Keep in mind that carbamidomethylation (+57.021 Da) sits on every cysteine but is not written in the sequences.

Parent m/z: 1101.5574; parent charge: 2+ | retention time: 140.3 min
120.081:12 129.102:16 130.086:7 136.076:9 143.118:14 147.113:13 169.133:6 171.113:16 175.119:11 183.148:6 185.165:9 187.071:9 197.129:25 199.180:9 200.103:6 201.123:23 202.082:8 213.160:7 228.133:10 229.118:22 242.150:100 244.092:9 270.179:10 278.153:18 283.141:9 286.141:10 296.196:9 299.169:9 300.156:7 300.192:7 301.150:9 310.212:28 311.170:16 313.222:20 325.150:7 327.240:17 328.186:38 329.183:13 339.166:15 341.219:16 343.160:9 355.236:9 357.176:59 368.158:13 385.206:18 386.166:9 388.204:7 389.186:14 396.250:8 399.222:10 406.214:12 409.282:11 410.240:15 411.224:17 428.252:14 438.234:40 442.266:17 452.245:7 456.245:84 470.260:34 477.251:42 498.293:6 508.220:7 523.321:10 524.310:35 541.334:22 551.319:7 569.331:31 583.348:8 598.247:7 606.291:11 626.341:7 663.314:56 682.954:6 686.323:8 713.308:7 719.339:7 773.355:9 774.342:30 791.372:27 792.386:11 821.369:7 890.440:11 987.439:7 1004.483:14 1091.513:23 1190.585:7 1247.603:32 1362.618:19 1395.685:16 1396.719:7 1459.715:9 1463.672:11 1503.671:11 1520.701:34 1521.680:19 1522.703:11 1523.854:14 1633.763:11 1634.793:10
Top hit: AGLVDILGTN(+0.98)GVSNVQGEAQMK
Match confidence: firm
PTMs: deamidation on N10; Formula: C92H156N26O34S; Calculated mass: 2201.0998 Da; Precursor mass error: +0.2 ppm; Source protein: Fructose-1,6-bisphosphatase class 1 (fbp, B4F298); Location: 43-64; Species: Proteus mirabilis; Observed mass: 2201.100 Da
Peak identities: y1-H2O 129.102 | y1-NH3 130.086 | internal GL-CO 143.118 | y1 147.113 | internal GL 171.113 | internal LV-CO 185.165 | internal GE 187.071 | internal AQ 200.103 | internal DI-CO 201.123 | internal SN 202.082 | internal LV 213.160 | internal VQ 228.133 | internal DI 229.118 | b3 242.150 | internal GLV 270.179 | y2 278.153 | internal VSN-H2O 283.141 | internal VSN 301.150 | a4 313.222 | internal LVD 328.186 | b4 341.219 | internal GLVD 385.206 | internal QGEA 386.166 | y3-H2O 388.204 | y3-NH3 389.186 | internal DILG 399.222 | y3 406.214 | a5 428.252 | b5-H2O 438.234 | b5 456.245 | y4 477.251 | a6 541.334 | b6-H2O 551.319 | b6 569.331 | y5 606.291 | y6 663.314 | y7-H2O 773.355 | y7-NH3 774.342 | y7 791.372 | y8 890.440 | y9 1004.483 | y10 1091.513 | y11 1190.585 | y12 1247.603 | y14 1463.672 | y15-NH3 1503.671 | y15 1520.701

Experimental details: Species listed for the study: Candida albicans and Proteus mirabilis HI4320. Pellets were bead-beaten in SDS lysis buffer; supernatants were concentrated on C4 SPE. Proteins were reduced, alkylated, acetone-precipitated and digested with trypsin/LysC. Nano-LC on a 50 cm C18 column, positive ESI, Q Exactive HF data-dependent Top15 HCD, label-free. Sample details: strain: HI4320; medium: KBM cell culture medium; treatment: none (unconditioned medium); time: 5 h. Protein cleavage by trypsin. MS instrument: Q Exactive HF.